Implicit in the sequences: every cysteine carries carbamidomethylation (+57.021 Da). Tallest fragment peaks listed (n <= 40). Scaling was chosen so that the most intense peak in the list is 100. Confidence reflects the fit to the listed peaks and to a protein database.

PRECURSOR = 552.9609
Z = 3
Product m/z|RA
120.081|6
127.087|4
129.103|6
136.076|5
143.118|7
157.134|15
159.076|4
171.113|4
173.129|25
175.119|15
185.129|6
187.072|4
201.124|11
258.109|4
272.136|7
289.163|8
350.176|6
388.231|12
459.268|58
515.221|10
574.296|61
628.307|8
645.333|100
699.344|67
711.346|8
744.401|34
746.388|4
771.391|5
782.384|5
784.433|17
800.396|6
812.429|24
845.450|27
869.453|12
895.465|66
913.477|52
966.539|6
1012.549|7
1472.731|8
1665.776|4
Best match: ALDRQDITVADAVNR 0.99
Elemental formula: C68H117N23O25; Monoisotopic mass: 1655.8591 Da; Error: +1.1 ppm; Matched intensity: 89%; Cleavages seen: 10 of 14; Protein's organism: Enterobacter cloacae; Measured neutral mass: 1655.861 Da
Fragment ions: 143.118 int(VA-CO), 157.134 a2+, 159.076 int(AD-CO), 171.113 int(VA), 173.129 int(TV-CO), 175.119 y1+, 185.129 b2+, 187.072 int(AD), 201.124 int(TV), 258.109 int(ADA), 272.136 y2-NH3+, 289.163 y2+, 350.176 b6++, 388.231 y3+, 459.268 y4+, 515.221 int(DRQD), 574.296 y5+, 628.307 y6-NH3+, 645.333 y6+, 699.344 b6+, 744.401 y7+, 784.433 a7+, 812.429 b7+, 845.450 y8+, 895.465 b8-H2O+, 913.477 b8+, 1012.549 b9+

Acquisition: The sample originates from Enterobacter cloacae. Proteolytic enzyme: trypsin. Acquisition instrument: Q Exactive Plus. Processing: isotope clusters collapsed and converted to charge 1; other peaks left as measured.